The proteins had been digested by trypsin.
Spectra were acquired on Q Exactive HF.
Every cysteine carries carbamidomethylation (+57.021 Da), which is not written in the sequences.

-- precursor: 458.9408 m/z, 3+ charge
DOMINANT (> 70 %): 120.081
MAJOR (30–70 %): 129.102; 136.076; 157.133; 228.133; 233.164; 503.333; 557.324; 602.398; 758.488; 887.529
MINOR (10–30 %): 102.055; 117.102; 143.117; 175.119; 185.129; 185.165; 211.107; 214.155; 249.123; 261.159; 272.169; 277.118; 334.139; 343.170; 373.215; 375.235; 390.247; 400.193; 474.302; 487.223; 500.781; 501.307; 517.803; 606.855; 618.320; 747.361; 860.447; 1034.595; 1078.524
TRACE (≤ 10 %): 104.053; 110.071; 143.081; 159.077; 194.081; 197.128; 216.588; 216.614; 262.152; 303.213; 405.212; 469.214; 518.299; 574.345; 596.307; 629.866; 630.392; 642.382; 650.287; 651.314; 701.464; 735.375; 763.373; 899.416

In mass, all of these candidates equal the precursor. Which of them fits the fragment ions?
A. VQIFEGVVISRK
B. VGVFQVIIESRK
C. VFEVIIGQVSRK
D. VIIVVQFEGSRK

The answer is A, VQIFEGVVISRK.

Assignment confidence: almost certain
Peak annotations: imm(E) at 102.055 | imm(F) at 120.081 | y1-18 at 129.102 | b2-17 at 211.107 | b2 at 228.133 | y2 at 303.213 | int. FEG at 334.139 | y3-17 at 373.215 | y3 at 390.247 | y4 at 503.333 | y9^2 at 517.803 | y10^2 at 574.345 | y5 at 602.398 | y11-17^2 at 629.866 | y6 at 701.464 | y7 at 758.488 | y8 at 887.529 | y9 at 1034.595
Apparently also in the isolation window: IALSMIEDAEKR/3 at m/z 459.25, with y1 at 175.119 | b2 at 185.129 | y5 at 618.320 | y6 at 747.361 | y7 at 860.447 | y9 at 1078.524